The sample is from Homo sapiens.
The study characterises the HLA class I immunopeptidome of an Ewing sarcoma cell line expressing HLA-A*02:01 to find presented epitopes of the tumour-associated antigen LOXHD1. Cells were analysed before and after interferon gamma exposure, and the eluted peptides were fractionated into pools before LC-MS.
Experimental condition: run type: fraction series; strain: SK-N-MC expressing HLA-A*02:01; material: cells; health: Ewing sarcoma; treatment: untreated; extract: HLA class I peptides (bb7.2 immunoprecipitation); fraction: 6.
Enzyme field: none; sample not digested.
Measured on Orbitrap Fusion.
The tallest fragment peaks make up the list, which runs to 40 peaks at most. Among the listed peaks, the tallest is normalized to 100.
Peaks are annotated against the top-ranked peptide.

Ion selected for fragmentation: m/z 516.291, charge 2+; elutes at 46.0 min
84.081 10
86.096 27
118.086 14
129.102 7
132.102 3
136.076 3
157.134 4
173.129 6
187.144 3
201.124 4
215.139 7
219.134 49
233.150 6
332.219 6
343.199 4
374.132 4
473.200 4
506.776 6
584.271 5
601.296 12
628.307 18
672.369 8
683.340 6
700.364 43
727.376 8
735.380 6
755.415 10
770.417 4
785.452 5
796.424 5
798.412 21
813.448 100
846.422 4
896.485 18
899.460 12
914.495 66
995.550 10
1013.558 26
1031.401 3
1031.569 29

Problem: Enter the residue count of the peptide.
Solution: The peptide has 10 residues.

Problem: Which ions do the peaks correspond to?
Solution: 118.086 [y1 +V]; 219.134 [y2 +T]; 332.219 [y3 +I]; 343.199 [b3 +KVD]; 601.296 [b6 +SNG]; 700.364 [b7 +V]; 813.448 [b8 +I]; 914.495 [b9 +T]; 201.124 [y2-H2O]; 584.271 [b6-NH3]; 683.340 [b7-NH3]; 796.424 [b8-NH3]; 896.485 [b9-H2O]; 672.369 [a7]; 785.452 [a8]; 1031.569 [parent]; 187.144 [internal-IT-CO]; 215.139 [internal-IT]; 374.132 [internal-DSNG]; 84.081 [K-NH3 immonium]; 86.096 [L/I immonium]

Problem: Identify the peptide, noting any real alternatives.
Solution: KVDSNGVITV (99%)

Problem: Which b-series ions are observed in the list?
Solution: b3, b6, b7, b8 and b9.